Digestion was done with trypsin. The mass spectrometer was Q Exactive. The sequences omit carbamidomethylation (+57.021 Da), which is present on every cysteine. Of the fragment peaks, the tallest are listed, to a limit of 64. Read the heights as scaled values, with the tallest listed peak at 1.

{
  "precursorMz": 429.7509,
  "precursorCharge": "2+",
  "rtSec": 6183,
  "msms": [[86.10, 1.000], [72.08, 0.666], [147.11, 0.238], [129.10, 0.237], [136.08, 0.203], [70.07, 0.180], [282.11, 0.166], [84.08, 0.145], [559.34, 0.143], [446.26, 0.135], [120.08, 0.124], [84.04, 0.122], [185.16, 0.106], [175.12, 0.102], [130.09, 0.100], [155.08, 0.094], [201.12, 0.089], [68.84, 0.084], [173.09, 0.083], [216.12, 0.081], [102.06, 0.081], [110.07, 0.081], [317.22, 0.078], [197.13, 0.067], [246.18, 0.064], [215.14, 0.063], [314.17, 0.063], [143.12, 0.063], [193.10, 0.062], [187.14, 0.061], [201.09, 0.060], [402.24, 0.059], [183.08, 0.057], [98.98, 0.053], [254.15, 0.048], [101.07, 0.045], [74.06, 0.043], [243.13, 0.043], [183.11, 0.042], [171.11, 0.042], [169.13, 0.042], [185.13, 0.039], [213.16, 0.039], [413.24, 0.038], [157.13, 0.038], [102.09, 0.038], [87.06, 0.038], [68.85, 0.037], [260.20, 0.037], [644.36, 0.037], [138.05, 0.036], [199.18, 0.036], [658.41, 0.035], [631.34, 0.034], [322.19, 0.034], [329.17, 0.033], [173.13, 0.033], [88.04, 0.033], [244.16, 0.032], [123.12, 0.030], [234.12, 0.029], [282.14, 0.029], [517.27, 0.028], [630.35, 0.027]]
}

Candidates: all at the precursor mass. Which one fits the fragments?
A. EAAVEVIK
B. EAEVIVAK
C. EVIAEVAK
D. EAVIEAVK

D.

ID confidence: confident
Fragment ions: imm(L/I) 86.10, imm(V) 72.08, y1+ 147.11, y1-H2O+ 129.10, imm(K-NH3) 84.08, y5+ 559.34, y4+ 446.26, imm(E-H2O) 84.04, internal-VI-CO 185.16, y1-NH3+ 130.09, a2+ 173.09, a1+ 102.06, y3+ 317.22, y2+ 246.18, internal-IE-CO 215.14, internal-IEA 314.17, internal-AV-CO 143.12, b2+ 201.09, b2-H2O+ 183.08, internal-IE 243.13, internal-AV 171.11, internal-VI 213.16, b4+ 413.24, y6+ 658.41, b3-H2O+ 282.14